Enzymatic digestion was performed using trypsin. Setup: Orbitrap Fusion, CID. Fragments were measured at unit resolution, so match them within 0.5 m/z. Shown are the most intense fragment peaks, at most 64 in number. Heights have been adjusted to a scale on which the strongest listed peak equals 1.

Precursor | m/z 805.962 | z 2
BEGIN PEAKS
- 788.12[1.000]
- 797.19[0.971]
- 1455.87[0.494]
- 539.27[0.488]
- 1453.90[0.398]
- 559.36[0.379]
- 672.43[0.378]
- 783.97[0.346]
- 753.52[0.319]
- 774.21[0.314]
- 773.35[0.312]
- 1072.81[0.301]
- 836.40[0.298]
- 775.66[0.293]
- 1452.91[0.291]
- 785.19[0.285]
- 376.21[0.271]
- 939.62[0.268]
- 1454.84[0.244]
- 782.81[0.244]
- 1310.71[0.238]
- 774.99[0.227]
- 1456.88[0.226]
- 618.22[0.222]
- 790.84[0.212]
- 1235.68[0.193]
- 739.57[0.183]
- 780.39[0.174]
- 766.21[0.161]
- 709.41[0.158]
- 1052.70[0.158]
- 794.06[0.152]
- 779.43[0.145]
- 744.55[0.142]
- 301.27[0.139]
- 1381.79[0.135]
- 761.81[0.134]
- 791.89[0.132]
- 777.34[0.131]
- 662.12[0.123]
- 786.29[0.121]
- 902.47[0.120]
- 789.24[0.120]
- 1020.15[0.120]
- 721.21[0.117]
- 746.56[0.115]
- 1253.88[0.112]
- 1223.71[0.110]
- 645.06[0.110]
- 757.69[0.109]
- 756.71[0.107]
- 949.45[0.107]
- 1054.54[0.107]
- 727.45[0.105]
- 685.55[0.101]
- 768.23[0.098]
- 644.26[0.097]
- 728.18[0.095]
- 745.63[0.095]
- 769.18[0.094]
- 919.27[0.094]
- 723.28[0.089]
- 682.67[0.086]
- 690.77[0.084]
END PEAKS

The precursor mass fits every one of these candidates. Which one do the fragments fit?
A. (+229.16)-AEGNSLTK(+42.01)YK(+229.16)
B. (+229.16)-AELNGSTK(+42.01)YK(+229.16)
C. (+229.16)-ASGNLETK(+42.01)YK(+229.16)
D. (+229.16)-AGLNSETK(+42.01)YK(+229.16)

Select C ((+229.16)-ASGNLETK(+42.01)YK(+229.16)). The matched b and y ions number 9 for A, 9 for B, 14 for C and 12 for D.

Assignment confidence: 0.99
Fragment annotation: b1+ (301.27) | y1+ (376.21) | y2+ (539.27) | b4+ (559.36) | b5+ (672.43) | y3+ (709.41) | precursor-H2O++ (797.19) | b7+ (902.47) | y5+ (939.62) | y6+ (1052.70) | b8-H2O+ (1054.54) | b8+ (1072.81) | y8+ (1223.71) | b9+ (1235.68) | y9+ (1310.71)